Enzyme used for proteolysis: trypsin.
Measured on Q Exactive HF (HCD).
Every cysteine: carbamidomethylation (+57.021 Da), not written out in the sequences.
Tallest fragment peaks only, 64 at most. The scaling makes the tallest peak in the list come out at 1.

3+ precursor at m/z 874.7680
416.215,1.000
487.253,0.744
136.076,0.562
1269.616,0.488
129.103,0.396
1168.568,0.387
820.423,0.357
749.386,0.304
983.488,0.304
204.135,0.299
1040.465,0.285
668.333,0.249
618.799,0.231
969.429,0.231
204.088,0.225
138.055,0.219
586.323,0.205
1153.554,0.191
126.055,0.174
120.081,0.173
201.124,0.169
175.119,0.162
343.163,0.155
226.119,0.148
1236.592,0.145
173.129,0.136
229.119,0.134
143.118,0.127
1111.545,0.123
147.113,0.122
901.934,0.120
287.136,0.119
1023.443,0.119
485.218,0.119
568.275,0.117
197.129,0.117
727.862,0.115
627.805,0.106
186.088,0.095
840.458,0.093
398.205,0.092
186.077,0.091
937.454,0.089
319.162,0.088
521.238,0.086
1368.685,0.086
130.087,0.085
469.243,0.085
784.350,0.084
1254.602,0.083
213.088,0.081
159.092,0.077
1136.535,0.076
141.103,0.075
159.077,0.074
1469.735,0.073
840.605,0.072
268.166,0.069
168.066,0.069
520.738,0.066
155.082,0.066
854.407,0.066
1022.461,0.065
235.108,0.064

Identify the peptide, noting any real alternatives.
LDNPQSENAALTVTGQYAYVAPDGK (secure)

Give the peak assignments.
147.113: y1, 204.135: y2, 319.162: y3, 416.215: y4, 487.253: y5, 586.323: y6, 749.386: y7, 820.423: y8, 983.488: y9, 1111.545: y10, 1168.568: y11, 1269.616: y12, 1368.685: y13, 1469.735: y14, 229.119: b2, 343.163: b3, 568.275: b5, 784.350: b7, 969.429: b9, 1040.465: b10, 1153.554: b11, 1254.602: b12, 129.103: y1-H2O, 130.087: y1-NH3, 398.205: y4-H2O, 469.243: y5-H2O, 1022.461: b10-H2O, 1023.443: b10-NH3, 1136.535: b11-NH3, 1236.592: b12-H2O, 201.124: a2, 159.077: internal TG, 186.088: internal NA, 213.088: internal PD, 226.119: internal PQ, 235.108: internal YA, 268.166: internal VAP, 287.136: internal TGQ, 136.076: imm. Y